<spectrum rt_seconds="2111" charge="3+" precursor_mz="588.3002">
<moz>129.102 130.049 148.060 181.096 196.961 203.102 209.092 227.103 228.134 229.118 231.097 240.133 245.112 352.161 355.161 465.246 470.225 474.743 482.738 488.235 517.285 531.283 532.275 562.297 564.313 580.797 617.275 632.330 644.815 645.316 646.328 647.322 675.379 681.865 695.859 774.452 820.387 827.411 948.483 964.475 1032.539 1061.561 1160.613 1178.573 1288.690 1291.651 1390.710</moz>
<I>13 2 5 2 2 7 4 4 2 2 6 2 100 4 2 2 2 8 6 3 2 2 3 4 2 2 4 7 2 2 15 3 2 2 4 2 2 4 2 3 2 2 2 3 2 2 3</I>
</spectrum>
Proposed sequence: TEKEEPIHVDIVQPE
Match probability: 99%
Close rivals: none
PTMs: none | Monoisotopic mass: 1761.8785 Da | Explained intensity: 74% | Backbone bonds with an ion: 11 of 14 | Residues whose order the peaks leave open: T1-E2, K3-E4, P6-I7
Fragment assignments: 148.06 -> y1; 245.11 -> y2; 231.10 -> b2; 488.24 -> b4; 617.28 -> b5; 827.41 -> b7; 964.48 -> b8; 482.74 -> b8^2; 532.28 -> b9^2; 1178.57 -> b10; 1291.65 -> b11; 646.33 -> b11^2; 1390.71 -> b12; 695.86 -> b12^2; 130.05 -> y1-H2O; 227.10 -> y2-H2O; 355.16 -> y3-H2O; 1032.54 -> y9-NH3; 470.23 -> b4-H2O; 203.10 -> a2; 228.13 -> int VQ; 229.12 -> int DI; 352.16 -> int HVD; 465.25 -> int IHVD; 562.30 -> int PIHVD; 675.38 -> int PIHVDI

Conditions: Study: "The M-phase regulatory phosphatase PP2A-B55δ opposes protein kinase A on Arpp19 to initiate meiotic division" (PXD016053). Taxonomy: Xenopus laevis. The protein sample was treated with trypsin for digestion. Measurements were performed with Q Exactive Plus as the instrument.